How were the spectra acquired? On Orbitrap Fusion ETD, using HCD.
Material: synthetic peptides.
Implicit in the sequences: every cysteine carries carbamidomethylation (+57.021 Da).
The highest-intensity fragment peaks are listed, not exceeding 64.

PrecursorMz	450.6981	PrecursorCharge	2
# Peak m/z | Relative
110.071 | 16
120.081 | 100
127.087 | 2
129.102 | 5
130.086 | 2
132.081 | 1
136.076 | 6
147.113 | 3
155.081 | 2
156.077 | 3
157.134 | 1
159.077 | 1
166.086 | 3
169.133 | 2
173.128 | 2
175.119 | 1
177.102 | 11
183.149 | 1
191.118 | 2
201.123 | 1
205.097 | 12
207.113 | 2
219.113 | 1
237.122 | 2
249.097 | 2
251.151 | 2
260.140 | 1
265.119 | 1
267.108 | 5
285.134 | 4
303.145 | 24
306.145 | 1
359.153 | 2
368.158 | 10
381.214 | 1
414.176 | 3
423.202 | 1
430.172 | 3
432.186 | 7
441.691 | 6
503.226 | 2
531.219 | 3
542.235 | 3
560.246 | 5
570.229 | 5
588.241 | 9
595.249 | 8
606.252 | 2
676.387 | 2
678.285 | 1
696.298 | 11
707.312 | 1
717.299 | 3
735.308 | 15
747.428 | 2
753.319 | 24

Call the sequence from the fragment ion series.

Precursor m/z = 450.6981, charge = 2+, neutral mass = 899.382 Da.

Starting from water plus a proton (19.018), the y series reads from the C-terminus:
y1 166.086: +147.068 = F
y2 303.145: +137.059 = H
y3 432.186: +129.041 = E
y4 595.249: +163.063 = Y
y5 696.298: +101.049 = T
y6 753.319: +57.021 = G
MH+ - last y ion: 147.07 = F

b series (read from the N-terminus; start 1.007, a proton):
b2 205.097: +204.090 = tentatively F + G, order unknown
b3 306.145: +101.048 = T
b? 735.308: +429.163 = a gap that this step does not resolve
From the final b ion to the whole peptide (MH+ minus water): 147.07 = F

The matched peptide reads FGTYEHF and has a calculated mass of 899.381 Da.

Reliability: high, 99%
Peak annotations: imm H at 110.071, imm F at 120.081, imm Y at 136.076, GT internal at 159.077, y1 at 166.086, a2 at 177.102, b2 at 205.097, TY-CO internal at 237.122, EH-H2O internal at 249.097, TY internal at 265.119, EH internal at 267.108, y2-H2O at 285.134, y2 at 303.145, b3 at 306.145, b6-H2O++ at 359.153, b6++ at 368.158, y3-H2O at 414.176, YEH internal at 430.172, y3 at 432.186, precursor-H2O++ at 441.691, TYEH internal at 531.219, y4 at 595.249, y5-H2O at 678.285, y5 at 696.298, a6 at 707.312, b6-H2O at 717.299, b6 at 735.308, y6 at 753.319